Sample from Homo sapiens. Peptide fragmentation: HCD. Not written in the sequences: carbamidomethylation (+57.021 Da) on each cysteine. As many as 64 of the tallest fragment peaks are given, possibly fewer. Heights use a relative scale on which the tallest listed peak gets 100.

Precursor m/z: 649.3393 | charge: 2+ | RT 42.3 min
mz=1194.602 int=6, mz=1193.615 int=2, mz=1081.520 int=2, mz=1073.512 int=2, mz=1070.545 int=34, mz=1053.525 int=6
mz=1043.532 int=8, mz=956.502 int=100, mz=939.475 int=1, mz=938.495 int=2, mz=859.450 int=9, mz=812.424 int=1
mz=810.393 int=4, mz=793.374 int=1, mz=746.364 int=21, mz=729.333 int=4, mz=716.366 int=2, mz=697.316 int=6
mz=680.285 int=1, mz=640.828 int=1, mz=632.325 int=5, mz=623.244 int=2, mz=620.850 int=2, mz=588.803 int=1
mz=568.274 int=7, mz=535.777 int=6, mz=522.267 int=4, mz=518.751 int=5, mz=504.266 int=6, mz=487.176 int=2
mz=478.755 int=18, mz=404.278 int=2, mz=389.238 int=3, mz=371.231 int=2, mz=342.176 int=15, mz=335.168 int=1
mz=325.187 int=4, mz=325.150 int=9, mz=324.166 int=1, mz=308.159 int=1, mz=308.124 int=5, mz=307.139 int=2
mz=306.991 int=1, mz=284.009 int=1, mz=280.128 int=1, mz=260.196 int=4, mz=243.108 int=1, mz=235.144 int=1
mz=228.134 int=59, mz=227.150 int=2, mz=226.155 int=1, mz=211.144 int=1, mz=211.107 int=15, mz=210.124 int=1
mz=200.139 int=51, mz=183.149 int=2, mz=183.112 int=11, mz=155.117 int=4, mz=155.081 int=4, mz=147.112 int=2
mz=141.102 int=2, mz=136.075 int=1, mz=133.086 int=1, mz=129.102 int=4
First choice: NLNPLNQDELK
Confidence: 0.99
Close rivals: none found
Modifications: none | Theoretical neutral mass: 1296.6674 Da | Intensity explained: 83%
What each peak is: y1 +K 147.112 | y2 +L 260.196 | y3 +E 389.238 | y4 +D 504.266 | y5 +Q 632.325 | y6 +N 746.364 | y7 +L 859.450 | y8 +P 956.502 | y8^2 478.755 | y9 +N 1070.545 | y9^2 535.777 | b2 +NL 228.134 | b3 +N 342.176 | y1-H2O 129.102 | y3-H2O 371.231 | y6-NH3 729.333 | y8-H2O 938.495 | y8-NH3 939.475 | y9-NH3 1053.525 | b2-H2O 210.124 | b2-NH3 211.107 | b3-H2O 324.166 | b3-NH3 325.150 | a2 200.139 | prec-NH3^2 640.828 | internal PL-CO 183.149 | internal PL 211.144 | internal NQ 243.108 | internal LNP 325.187 | internal NQDE 487.176 | internal PLNQD 568.274 | internal PLNQDE 697.316